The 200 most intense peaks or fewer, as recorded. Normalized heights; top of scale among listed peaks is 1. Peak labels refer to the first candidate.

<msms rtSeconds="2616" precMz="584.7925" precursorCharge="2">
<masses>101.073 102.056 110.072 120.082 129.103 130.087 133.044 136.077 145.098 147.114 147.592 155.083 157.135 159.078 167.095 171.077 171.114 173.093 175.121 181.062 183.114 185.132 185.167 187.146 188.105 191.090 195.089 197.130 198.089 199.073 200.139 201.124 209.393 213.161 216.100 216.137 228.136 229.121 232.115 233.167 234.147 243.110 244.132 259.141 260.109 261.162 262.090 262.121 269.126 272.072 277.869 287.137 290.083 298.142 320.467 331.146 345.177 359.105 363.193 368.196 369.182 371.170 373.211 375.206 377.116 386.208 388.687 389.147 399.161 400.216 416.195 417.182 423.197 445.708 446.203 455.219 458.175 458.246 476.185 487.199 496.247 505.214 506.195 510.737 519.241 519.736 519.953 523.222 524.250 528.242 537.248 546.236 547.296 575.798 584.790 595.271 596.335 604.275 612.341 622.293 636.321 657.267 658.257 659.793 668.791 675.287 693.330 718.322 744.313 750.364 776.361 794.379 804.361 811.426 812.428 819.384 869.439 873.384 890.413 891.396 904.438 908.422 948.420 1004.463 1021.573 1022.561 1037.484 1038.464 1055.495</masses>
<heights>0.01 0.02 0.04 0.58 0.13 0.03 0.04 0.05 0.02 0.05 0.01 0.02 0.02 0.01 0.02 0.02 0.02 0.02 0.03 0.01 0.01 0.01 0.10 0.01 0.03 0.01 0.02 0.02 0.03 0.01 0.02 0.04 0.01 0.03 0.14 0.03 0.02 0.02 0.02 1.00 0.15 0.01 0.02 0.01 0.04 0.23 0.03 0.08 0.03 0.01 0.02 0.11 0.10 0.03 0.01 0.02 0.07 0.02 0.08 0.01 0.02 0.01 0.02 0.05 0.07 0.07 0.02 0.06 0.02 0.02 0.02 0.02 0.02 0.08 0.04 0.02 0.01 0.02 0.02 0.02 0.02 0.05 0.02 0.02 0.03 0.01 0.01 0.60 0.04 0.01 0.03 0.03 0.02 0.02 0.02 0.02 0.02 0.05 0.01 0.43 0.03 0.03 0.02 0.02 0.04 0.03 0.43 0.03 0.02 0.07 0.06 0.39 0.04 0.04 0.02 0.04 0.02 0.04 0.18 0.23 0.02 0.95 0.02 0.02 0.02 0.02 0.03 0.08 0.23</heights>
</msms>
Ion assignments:
y1 +K 147.11
y2 +S 234.15
y3 +E 363.19
y4 +C[Carbamidomethyl] 523.22
y5 +V 622.29
y6 +A 693.33
y7 +T 794.38
y8 +N 908.42
y9 +F 1055.50
b2 +LF 261.16
b3 +N 375.21
b5 +TA 547.30
y1-H2O 129.10
y1-NH3 130.09
y2-H2O 216.14
y3-H2O 345.18
y4-H2O 505.21
y4-NH3 506.20
y5-H2O 604.28
y7-H2O 776.36
y7-H2O++ 388.69
y8-H2O 890.41
y8-NH3 891.40
y8-H2O++ 445.71
y8-NH3++ 446.20
y9-H2O 1037.48
y9-NH3 1038.46
y9-H2O++ 519.24
y9-NH3++ 519.74
b4-H2O 458.25
b9-H2O 1004.46
a2 233.17
prec++ 584.79
TA-CO internal 145.10
TA-H2O internal 155.08
AV internal 171.11
TA internal 173.09
NT-CO internal 188.11
NT-H2O internal 198.09
NT internal 216.10
VC[Carbamidomethyl]-CO internal 232.12
VC[Carbamidomethyl] internal 260.11
C[Carbamidomethyl]E-CO internal 262.09
FN internal 262.12
NTA-H2O internal 269.13
C[Carbamidomethyl]E-H2O internal 272.07
NTA internal 287.14
C[Carbamidomethyl]E internal 290.08
AVC[Carbamidomethyl] internal 331.15
C[Carbamidomethyl]ES-H2O internal 359.11
C[Carbamidomethyl]ES internal 377.12
NTAV internal 386.21
VC[Carbamidomethyl]ES internal 476.19
Imm-E 102.06
Imm-F 120.08
Imm-C(cam) 133.04
Peptide call: LFNTAVC[Carbamidomethyl]ESK, 0.99
Mods: carbamidomethylation on C7
Formula: C50H81N13O17S
Theoretical neutral mass: 1167.5594 Da
Cleavages seen: 9 of 9
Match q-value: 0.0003
Protein: N-alpha-acetyltransferase 15, NatA auxiliary subunit (NAA15, Q9BXJ9)
Residues: 715-724
Precursor neutral mass: 1167.570 Da
Residues whose order the peaks leave open: none

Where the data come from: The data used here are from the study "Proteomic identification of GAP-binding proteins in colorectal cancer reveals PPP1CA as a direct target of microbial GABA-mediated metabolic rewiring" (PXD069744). The sample was prepared from Homo sapiens. Conditions of this sample: strain: RKO; material: cell lysate; health: colorectal cancer; treatment: vehicle (DMSO). The digesting enzyme was trypsin. Acquisition details: instrument Orbitrap Fusion Lumos, fragmentation HCD.